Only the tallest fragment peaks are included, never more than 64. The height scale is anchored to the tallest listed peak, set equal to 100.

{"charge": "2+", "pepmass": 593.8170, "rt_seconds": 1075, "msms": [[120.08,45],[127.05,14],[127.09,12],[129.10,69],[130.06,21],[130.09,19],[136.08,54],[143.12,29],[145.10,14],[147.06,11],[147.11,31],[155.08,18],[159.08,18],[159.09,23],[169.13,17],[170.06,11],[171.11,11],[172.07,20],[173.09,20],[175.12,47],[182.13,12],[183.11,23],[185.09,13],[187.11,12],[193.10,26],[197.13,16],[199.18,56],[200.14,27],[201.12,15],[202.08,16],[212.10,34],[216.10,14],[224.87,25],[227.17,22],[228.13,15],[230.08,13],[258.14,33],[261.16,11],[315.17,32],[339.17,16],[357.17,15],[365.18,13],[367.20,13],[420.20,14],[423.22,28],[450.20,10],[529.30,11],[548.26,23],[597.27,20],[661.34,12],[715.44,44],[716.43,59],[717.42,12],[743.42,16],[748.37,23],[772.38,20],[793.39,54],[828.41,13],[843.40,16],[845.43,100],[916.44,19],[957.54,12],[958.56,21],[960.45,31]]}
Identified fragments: y1+ 175.12, y3+ 420.20, y4+ 548.26, y5+ 661.34, y6+ 748.37, y7+ 845.43, y7++ 423.22, y8+ 960.45, b2+ 227.17, y7-NH3+ 828.41, a2+ 199.18
Candidate: LLDPSLQC(+71.04)AR, probability 75% / something else, probability 25%
Neutral mass: 1185.619 Da

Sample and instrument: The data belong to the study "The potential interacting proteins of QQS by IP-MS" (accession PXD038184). The sample was sourced from Arabidopsis thaliana. The study looks for proteins that interact with QQS during Arabidopsis pollen development. Anther proteins from wild type and from plants overexpressing tagged QQS (35S:QQS-Flag or 35S:QQS-GFP) at flower stages 12-15 were immunoprecipitated with anti-Flag or GFP-Trap beads and analysed by mass spectrometry. The sample: material: anthers; time: flower stage 12-15; extract: immunoprecipitate. Proteolysis: trypsin. Spectra were acquired by HCD fragmentation; the instrument was LTQ.